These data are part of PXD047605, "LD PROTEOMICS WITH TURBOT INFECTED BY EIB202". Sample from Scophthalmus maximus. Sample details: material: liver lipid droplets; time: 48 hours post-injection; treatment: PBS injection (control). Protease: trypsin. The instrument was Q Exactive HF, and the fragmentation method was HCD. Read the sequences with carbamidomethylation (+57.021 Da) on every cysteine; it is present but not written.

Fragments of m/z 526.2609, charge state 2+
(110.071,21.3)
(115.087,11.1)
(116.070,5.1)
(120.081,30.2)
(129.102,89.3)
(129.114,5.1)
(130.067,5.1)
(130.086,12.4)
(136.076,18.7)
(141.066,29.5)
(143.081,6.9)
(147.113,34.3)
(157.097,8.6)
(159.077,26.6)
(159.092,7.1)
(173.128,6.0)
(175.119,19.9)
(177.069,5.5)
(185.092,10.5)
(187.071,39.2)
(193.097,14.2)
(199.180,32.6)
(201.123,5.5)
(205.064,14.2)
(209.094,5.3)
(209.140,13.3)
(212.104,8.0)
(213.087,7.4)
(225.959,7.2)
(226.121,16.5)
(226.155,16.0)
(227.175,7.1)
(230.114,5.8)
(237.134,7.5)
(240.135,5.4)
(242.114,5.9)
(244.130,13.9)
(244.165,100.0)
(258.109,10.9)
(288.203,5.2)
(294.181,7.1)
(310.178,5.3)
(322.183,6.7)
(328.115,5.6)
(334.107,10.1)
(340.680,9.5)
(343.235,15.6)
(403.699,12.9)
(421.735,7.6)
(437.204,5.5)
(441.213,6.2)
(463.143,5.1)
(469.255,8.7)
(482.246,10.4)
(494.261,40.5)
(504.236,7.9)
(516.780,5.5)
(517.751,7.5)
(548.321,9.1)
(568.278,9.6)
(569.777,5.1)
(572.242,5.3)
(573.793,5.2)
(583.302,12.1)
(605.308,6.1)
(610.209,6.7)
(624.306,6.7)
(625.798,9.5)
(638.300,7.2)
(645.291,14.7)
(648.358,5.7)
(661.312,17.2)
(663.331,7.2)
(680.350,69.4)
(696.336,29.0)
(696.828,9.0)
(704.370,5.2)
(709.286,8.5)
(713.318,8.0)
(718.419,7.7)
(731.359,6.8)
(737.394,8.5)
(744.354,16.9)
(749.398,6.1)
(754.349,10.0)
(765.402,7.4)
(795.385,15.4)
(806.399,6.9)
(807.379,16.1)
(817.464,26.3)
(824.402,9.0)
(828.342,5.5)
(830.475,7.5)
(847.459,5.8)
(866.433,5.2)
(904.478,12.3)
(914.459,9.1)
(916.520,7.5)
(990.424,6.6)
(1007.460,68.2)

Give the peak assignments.
mz,ion
244.165,y2
129.102,y1-H2O
494.261,p-CH4SO++
147.113,y1
120.081,F immonium
141.066,b2-CH4SO
744.354,b7-CH4SO
226.155,y2-H2O
343.235,y3
645.291,b6-CH4SO
205.064,b2
130.086,y1-NH3
904.478,y8
334.107,b3
709.286,b6
718.419,y6
517.751,p-NH3++
847.459,y7
177.069,a2
463.143,b4

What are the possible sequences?
M[Oxidation]GEEFVVPK
How sure: firm
Other candidates: none close

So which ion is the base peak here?
The peak at m/z 244.165 is y2: the last 2 residues (PK), charge 1+.

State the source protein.
Putative AT-hook DNA-binding motif-containing protein 1-like (SMAX5B_015917, A0A2U9CYM9), residues 2099 to 2107; the same sequence is also encoded elsewhere (other genes: 2).

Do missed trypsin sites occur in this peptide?
Count: 0.

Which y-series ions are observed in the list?
y1, y2, y3, y6, y7 and y8.